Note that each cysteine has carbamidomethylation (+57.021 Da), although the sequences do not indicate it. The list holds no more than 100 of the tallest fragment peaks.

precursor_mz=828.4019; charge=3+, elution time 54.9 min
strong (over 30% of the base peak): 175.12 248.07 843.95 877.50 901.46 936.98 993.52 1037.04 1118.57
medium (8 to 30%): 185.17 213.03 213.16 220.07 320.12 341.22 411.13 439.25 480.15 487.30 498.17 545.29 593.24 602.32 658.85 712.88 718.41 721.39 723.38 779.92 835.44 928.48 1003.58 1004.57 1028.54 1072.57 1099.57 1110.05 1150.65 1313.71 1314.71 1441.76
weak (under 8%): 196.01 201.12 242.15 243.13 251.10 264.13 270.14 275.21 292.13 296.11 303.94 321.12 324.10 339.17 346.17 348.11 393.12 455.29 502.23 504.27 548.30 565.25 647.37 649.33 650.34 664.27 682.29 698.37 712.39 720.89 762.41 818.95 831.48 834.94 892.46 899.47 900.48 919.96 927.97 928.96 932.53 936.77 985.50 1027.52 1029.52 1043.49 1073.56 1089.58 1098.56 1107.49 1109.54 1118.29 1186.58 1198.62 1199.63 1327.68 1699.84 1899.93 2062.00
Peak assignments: y1 = 175.12; SL internal = 201.12; a2 = 220.07; QL internal = 242.15; LE internal = 243.13; b2 = 248.07; YS internal = 251.10; CY-CO internal = 296.11; CY internal = 324.10; b3-H2O = 393.12; b3 = 411.13; y7++ = 439.25; b4-H2O = 480.15; y4 = 487.30; b4 = 498.17; y9++ = 545.29; b5-H2O = 593.24; y10++ = 602.32; y11++ = 658.85; b6 = 682.29; y12++ = 723.38; y13++ = 779.92; y14-H2O++ = 834.94; y14-NH3++ = 835.44; y14++ = 843.95; y7 = 877.50; y15-H2O++ = 892.46; y15++ = 901.46; y16-H2O++ = 927.97; y16-NH3++ = 928.48; y16++ = 936.98; y17++ = 993.52; y18-NH3++ = 1028.54; y18++ = 1037.04; y9 = 1089.58; y19-NH3++ = 1110.05; y19++ = 1118.57
First choice: SCYSLADQLELNPDFSRPSKR 0.99
Modified residues: only the fixed ones; Molecular formula: C106H167N31O36S; Calculated monoisotopic mass: 2482.1911 Da; Mass error: -2.9 ppm; Explained intensity: 64%; Species: Mus musculus
Probable co-eluting peptide: VIQYFATIAVTGDKK (2+, m/z 827.46): b2 = 213.16; y2 = 275.21; b3 = 341.22; y5 = 548.30; y6 = 647.37; y7 = 718.41; y10 = 1003.58; y11 = 1150.65; y12 = 1313.71; y13 = 1441.76

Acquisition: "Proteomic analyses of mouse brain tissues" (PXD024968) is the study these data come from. Origin (species): Mus musculus. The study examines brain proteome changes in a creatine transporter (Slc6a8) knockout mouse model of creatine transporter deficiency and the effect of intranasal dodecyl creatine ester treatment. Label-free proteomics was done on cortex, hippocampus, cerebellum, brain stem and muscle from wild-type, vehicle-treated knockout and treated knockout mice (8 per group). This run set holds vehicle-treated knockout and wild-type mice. Peptides were produced with trypsin as the protease. Run on Q Exactive HF, fragmented with HCD.